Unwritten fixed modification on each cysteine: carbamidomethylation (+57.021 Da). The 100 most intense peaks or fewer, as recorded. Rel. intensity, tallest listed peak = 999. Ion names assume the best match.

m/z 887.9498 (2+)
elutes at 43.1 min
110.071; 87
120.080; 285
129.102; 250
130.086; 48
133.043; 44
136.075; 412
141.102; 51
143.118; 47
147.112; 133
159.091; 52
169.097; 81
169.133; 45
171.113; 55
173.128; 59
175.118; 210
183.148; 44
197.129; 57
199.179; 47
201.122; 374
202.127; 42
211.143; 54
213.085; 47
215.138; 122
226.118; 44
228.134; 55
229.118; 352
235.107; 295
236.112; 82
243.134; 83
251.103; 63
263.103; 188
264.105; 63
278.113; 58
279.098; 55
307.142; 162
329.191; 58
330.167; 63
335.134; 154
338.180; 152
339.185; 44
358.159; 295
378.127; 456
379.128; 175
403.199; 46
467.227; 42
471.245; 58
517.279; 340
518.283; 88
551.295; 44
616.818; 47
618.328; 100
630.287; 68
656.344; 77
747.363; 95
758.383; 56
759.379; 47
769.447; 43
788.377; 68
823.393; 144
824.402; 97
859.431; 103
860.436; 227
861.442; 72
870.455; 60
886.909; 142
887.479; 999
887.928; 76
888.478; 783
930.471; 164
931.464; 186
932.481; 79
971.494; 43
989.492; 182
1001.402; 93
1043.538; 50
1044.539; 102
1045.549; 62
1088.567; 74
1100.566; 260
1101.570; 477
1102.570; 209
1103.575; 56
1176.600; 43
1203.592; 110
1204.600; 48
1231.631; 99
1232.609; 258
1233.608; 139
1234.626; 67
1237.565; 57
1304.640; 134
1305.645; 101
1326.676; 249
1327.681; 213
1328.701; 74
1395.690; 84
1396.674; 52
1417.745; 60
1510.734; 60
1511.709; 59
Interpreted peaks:
- a2, 201.122
- b2, 229.118
- y4, 517.279
- b3, 358.159
- y1-H2O, 129.102
- y8, 989.492
- y2, 307.142
- y11, 1304.640
- y1, 147.112
- y10, 1203.592
- y11 isotope, 1305.645
- y5, 618.328
- y6, 747.363
- y4 isotope, 518.283
- y9, 1088.567
- a3, 330.167
- b4, 471.245
- y1-NH3, 130.086
- y10 isotope, 1204.600
- y3-NH3, 403.199
- imm. C(cam), 133.043
- y8-H2O, 971.494
- a2 isotope, 202.127
Candidate sequences:
1) DLELTDVEIETPICK (prob. 0.90)
Precursor error: +8.1 ppm
Bonds covered: 11 of 14
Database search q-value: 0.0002
Measured neutral mass: 1773.885 Da
Further peaks fit a co-eluting peptide: DFDYMGLATKYEYR, 2+, precursor 886.40. Ions: y1 175.118, b2 263.103, y2 338.180, b3 378.127, y3 467.227, y4 630.287, y5 758.383, y6 859.431, y7 930.471, y9 1100.566

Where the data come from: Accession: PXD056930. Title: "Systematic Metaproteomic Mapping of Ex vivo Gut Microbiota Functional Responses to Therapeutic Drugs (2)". Sample conditions: organism: human gut metagenome; material: feces (ex vivo cultured gut microbiota). The protein sample was treated with trypsin for digestion. Spectra were recorded on Orbitrap Exploris 480 using HCD fragmentation.